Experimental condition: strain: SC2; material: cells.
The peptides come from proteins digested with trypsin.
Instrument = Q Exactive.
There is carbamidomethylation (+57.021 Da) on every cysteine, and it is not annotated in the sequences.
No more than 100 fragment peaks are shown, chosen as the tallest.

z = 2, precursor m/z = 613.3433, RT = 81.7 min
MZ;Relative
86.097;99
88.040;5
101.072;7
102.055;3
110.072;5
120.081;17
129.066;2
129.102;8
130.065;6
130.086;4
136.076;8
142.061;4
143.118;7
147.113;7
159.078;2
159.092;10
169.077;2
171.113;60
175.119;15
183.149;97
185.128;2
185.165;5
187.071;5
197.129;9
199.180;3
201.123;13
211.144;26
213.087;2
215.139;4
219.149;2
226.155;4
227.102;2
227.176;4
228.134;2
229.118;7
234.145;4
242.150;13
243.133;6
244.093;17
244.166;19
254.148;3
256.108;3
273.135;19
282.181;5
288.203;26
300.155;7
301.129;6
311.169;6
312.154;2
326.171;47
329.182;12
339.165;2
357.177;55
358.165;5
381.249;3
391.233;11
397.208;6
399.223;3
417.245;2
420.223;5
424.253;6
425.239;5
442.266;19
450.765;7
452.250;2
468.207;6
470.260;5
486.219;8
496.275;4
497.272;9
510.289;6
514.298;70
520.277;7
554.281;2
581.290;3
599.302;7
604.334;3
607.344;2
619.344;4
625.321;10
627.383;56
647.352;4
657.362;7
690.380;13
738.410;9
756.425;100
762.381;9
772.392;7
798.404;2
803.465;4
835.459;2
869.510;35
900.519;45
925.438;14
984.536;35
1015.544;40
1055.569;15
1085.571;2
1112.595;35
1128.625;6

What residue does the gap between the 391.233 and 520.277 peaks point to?
Taking the difference yields 129.044, in agreement with glutamate (E), residue mass 129.043.

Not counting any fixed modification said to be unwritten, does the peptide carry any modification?
No modification to report.

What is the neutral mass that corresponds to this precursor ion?
Using (m/z − 1.00728) × 2, the mass is 1224.672 Da.

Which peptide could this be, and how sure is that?
PIDPIAVEFPK
Probability correct: 0.99
Competing matches: none found

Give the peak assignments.
| m/z | ion |
|---|---|
| 86.097 | L/I immonium |
| 88.040 | D immonium |
| 102.055 | E immonium |
| 120.081 | F immonium |
| 129.102 | y1-H2O+ |
| 130.086 | y1-NH3+ |
| 147.113 | y1+ |
| 183.149 | a2+ |
| 211.144 | b2+ |
| 226.155 | y2-H2O+ |
| 244.166 | y2+ |
| 282.181 | int(PIA) |
| 300.155 | int(AVE) |
| 326.171 | b3+ |
| 381.249 | int(PIAV) |
| 391.233 | y3+ |
| 397.208 | int(DPIA) |
| 450.765 | y8++ |
| 510.289 | int(PIAVE) |
| 520.277 | y4+ |
| 604.334 | p-H2O++ |
| 607.344 | b6+ |
| 619.344 | y5+ |
| 657.362 | int(PIAVEF) |
| 690.380 | y6+ |
| 803.465 | y7+ |
| 835.459 | b8+ |
| 900.519 | y8+ |
| 1015.544 | y9+ |
| 1128.625 | y10+ |

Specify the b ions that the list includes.
b2, b3, b6 and b8.

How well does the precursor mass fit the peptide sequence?
The calculated value is m/z 613.3450, and the resulting error is -2.8 ppm.